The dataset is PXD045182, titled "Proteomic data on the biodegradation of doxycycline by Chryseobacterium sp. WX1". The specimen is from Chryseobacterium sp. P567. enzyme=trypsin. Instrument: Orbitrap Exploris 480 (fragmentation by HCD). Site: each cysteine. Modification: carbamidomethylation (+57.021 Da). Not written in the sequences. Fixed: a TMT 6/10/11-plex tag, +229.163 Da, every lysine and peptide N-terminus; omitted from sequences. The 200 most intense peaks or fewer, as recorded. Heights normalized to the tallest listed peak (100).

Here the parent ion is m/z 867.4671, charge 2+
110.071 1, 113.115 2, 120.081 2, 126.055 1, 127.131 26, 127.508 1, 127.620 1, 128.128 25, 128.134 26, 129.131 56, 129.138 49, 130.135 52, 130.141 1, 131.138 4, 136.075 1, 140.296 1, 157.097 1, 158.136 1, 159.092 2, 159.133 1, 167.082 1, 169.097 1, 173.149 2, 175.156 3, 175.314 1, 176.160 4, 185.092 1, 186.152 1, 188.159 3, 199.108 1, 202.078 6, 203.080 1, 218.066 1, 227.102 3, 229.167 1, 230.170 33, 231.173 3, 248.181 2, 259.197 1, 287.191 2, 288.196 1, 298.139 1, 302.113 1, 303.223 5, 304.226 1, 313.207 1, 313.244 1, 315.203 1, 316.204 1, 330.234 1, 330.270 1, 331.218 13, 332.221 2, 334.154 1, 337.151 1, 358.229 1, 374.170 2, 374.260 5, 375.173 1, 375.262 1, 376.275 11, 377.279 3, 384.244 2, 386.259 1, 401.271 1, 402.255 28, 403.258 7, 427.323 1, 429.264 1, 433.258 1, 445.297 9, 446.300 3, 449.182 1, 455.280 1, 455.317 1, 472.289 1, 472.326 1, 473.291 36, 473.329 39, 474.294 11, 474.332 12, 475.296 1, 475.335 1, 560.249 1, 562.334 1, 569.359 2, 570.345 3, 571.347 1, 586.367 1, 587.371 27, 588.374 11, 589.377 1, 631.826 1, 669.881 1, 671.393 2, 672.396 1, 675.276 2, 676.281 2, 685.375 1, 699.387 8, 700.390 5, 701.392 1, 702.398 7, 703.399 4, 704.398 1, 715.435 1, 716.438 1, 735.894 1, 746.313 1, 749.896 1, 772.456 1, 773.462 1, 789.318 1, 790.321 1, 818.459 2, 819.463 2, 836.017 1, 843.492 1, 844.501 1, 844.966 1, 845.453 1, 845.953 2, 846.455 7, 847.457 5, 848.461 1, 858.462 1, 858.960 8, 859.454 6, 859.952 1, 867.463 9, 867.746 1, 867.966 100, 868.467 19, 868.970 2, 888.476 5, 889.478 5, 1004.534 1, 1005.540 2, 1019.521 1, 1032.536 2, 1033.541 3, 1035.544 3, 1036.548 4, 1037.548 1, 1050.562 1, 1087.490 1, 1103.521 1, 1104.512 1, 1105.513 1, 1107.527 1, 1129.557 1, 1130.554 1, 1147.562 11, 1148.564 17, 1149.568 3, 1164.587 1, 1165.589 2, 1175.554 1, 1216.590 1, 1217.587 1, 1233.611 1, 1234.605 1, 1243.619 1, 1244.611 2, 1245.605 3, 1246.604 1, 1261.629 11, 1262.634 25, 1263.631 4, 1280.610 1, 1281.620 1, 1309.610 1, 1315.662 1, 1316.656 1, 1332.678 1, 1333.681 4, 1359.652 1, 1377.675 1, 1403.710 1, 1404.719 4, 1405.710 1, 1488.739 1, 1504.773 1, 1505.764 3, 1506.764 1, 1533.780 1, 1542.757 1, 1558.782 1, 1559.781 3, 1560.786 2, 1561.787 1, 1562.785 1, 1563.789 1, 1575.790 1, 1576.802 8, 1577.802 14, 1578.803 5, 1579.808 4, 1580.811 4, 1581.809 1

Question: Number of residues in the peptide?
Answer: 11 residues in total.

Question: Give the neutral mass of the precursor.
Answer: In daltons, 1732.920, from (m/z − 1.00728) × 2.

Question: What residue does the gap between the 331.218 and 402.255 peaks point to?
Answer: With a residue mass of 71.037, alanine (A) matches the gap of 71.037.

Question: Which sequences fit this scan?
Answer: TAAPEFWDNPK - 99%

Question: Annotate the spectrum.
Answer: 129.131 -> tag reporter, 130.135 -> tag reporter, 129.138 -> tag reporter, 473.329 -> y2, 473.291 -> b3, 230.170 -> tag ion, 402.255 -> b2, 587.371 -> y3, 128.134 -> tag reporter, 127.131 -> tag reporter, 128.128 -> tag reporter, 331.218 -> b1, 474.332 -> y2+i, 376.275 -> y1, 474.294 -> b3+i, 588.374 -> y3+i, 1147.562 -> b8, 445.297 -> a3, 867.463 -> parent(2+), 699.387 -> b5, 858.960 -> parent-17(2+), 702.398 -> y4, 403.258 -> b2+i, 846.455 -> b6, 374.260 -> a2, 303.223 -> a1, 700.390 -> b5+i, 847.457 -> b6+i, 889.478 -> y5+i, 888.476 -> y5, 131.138 -> tag reporter, 703.399 -> y4+i, 570.345 -> b4, 1035.544 -> y6, 227.102 -> internal PE, 231.173 -> tag ion+i, 446.300 -> a3+i, 377.279 -> y1+i, 1245.605 -> y8-17+i, 675.276 -> internal PEFWD, 569.359 -> y3-18, 819.463 -> a6+i, 374.170 -> internal PEF, 818.459 -> a6, 332.221 -> b1+i, 676.281 -> internal PEFWD+i, 671.393 -> a5, 1244.611 -> y8-17, 1032.536 -> b7, 159.092 -> imm. W, 120.081 -> imm. F, 384.244 -> b2-18, 1332.678 -> y9, 475.296 -> b3+2i, 130.141 -> tag reporter, 375.262 -> a2+i, 1403.710 -> y10, 789.318 -> internal PEFWDN, 1004.534 -> a7, 571.347 -> b4+i, 1164.587 -> y7, 455.280 -> b3-18, 589.377 -> y3+2i, 1243.619 -> y8-18, 790.321 -> internal PEFWDN+i, 672.396 -> a5+i, 685.375 -> y4-17, 304.226 -> a1+i, 199.108 -> internal PE-28, 1130.554 -> b8-18+i, 302.113 -> internal WD, 455.317 -> y2-18, 1129.557 -> b8-18, 1315.662 -> y9-17, 449.182 -> internal FWD, 1316.656 -> y9-17+i, 701.392 -> b5+2i, 560.249 -> internal PEFW, 848.461 -> b6+2i, 375.173 -> internal PEF+i, 475.335 -> y2+2i, 1246.604 -> y8-17+2i, 298.139 -> internal APE, 169.097 -> internal AP, 334.154 -> internal FW, 858.462 -> parent-18(2+), 704.398 -> y4+2i